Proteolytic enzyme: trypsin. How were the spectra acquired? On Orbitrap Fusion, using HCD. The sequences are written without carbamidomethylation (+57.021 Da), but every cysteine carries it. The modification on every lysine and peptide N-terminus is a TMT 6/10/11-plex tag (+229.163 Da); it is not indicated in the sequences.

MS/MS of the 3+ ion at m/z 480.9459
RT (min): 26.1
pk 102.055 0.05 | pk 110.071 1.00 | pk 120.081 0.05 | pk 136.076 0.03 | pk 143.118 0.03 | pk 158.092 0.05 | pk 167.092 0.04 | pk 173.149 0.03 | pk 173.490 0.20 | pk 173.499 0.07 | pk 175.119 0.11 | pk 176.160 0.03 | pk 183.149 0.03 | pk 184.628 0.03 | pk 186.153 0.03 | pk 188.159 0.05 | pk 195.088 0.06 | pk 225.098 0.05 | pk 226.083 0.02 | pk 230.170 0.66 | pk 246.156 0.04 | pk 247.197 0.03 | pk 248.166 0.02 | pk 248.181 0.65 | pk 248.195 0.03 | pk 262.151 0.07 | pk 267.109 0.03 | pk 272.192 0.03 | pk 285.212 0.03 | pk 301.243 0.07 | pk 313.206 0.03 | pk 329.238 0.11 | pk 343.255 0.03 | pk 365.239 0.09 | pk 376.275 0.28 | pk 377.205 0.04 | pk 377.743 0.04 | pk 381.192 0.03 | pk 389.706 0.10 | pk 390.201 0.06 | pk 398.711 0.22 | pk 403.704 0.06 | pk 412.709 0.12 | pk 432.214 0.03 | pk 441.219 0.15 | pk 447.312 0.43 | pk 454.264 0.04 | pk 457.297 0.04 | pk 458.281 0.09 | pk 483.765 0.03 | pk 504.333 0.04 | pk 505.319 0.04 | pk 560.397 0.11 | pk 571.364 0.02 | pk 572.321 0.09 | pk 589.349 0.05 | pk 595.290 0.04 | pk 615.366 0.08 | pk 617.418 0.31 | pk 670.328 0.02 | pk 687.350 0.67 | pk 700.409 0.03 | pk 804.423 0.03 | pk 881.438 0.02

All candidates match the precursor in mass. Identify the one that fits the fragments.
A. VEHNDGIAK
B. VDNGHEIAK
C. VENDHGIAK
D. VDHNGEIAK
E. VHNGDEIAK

C = VENDHGIAK.

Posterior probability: 99%
Peak assignments:
102.055 imm(E)
110.071 imm(H)
167.092 int. HG-CO
195.088 int. HG
230.170 intact tag
272.192 y3-NH3++
301.243 a1
329.238 b1
376.275 y1
377.743 y5++
403.704 b5-H2O++
412.709 b5++
432.214 b6-H2O++
441.219 b6++
447.312 y2
458.281 b2
483.765 y7-NH3++
560.397 y3
572.321 b3
617.418 y4
670.328 b4-NH3
687.350 b4
881.438 b6